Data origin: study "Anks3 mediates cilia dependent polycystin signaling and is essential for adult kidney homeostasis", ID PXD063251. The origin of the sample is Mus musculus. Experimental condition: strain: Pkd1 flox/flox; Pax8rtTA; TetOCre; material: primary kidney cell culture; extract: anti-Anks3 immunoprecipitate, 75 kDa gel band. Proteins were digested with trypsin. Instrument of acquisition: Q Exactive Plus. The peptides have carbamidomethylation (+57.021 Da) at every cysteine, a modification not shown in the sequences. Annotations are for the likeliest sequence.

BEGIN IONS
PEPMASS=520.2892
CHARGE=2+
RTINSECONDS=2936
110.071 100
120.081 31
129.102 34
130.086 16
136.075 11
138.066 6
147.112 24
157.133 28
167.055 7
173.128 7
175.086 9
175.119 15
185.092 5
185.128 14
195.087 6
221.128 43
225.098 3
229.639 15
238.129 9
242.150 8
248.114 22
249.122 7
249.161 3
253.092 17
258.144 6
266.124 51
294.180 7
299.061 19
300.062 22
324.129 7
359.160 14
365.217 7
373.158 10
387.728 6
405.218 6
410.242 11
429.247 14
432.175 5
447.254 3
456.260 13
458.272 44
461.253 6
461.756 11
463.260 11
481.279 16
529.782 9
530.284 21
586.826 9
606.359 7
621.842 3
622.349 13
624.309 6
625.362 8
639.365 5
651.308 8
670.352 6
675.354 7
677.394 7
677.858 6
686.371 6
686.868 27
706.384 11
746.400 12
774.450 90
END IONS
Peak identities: y(1) (147.112); y(2) (294.180); y(3) (365.217); y(5) (606.359); y(6) (677.394); y(7) (774.450); y(7)^2+ (387.728); y(8)^2+ (456.260); b(3) (266.124); b(7) (675.354); b(8) (746.400); y(1)-H2O (129.102); y(1)-NH3 (130.086); b(3)-H2O (248.114); a(3) (238.129); internal AL-CO (157.133); internal AL (185.128); internal GH (195.087); internal LQ (242.150); internal PALQ (410.242); internal PALQA (481.279); immonium H (110.071); immonium F (120.081)
Call: AGHPALQAFK
P(correct): 0.99
Calculated monoisotopic mass: 1038.5611 Da
Explained intensity: 53%
Bond coverage: 7 of 9
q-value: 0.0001
Protein match: Villin-like protein (Vill, Q91YD6)
Organism: Mus musculus
Order taken from the database: A1-G2, L6-Q7